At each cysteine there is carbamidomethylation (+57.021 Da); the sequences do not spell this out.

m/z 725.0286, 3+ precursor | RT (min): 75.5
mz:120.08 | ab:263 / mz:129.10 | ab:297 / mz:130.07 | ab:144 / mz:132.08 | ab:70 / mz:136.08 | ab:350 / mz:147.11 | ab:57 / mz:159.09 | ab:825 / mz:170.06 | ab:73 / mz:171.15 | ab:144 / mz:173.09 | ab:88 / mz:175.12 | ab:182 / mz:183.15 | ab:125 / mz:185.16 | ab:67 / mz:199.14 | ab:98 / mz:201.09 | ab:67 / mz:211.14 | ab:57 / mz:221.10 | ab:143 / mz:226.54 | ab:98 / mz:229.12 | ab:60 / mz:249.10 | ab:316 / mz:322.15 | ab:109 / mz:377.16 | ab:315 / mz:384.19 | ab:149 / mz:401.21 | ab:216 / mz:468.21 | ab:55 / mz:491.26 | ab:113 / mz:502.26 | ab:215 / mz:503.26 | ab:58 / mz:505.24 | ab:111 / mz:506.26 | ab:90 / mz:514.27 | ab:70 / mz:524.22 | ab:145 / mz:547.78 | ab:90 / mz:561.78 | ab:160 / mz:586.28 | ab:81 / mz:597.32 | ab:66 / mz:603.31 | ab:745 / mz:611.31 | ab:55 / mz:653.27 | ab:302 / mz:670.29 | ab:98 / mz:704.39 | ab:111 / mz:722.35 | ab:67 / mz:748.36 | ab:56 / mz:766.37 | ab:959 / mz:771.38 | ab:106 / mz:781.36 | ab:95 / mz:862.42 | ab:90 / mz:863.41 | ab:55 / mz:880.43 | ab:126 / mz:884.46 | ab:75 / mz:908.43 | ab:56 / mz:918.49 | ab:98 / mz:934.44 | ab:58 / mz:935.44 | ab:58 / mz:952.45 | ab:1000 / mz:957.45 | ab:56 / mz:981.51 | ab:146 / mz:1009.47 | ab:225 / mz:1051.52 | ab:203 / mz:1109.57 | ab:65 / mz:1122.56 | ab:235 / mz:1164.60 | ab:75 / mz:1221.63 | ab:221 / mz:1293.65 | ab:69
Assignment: [Gln->pyro-Glu]-QHQFEKVELVWYTTPER, confident
Modifications: cyclisation to pyroglutamate on the N-terminus | Chemical formula: C101H145N25O29 | Calculated monoisotopic mass: 2172.0640 Da | Explained intensity: 73% | Backbone bonds with an ion: 14 of 16 | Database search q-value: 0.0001 | Protein match: Serine--tRNA ligase (serS, H9U9M1) | Observed mass: 2172.064 Da
Fragment matches: 120.08 -> immonium F, 136.08 -> immonium Y, 159.09 -> immonium W, 175.12 -> y1, 221.10 -> a2, 229.12 -> int. VE, 249.10 -> b2, 377.16 -> b3, 384.19 -> y3-NH3, 401.21 -> y3, 468.21 -> y7-NH3²⁺, 502.26 -> y4, 505.24 -> b8²⁺, 524.22 -> b4, 561.78 -> b9²⁺, 603.31 -> y5, 611.31 -> b10²⁺, 653.27 -> b5, 748.36 -> y6-H2O, 766.37 -> y6, 781.36 -> b6, 862.42 -> b7-H2O, 880.43 -> b7, 934.44 -> y7-H2O, 935.44 -> y7-H2O isotope, 952.45 -> y7, 1009.47 -> b8, 1051.52 -> y8, 1122.56 -> b9, 1164.60 -> y9, 1221.63 -> b10, 1293.65 -> y10

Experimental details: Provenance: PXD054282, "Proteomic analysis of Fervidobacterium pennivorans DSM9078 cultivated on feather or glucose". The sample originates from Fervidobacterium pennivorans DSM 9078. The digesting enzyme was trypsin. Instrument = Orbitrap Exploris 480.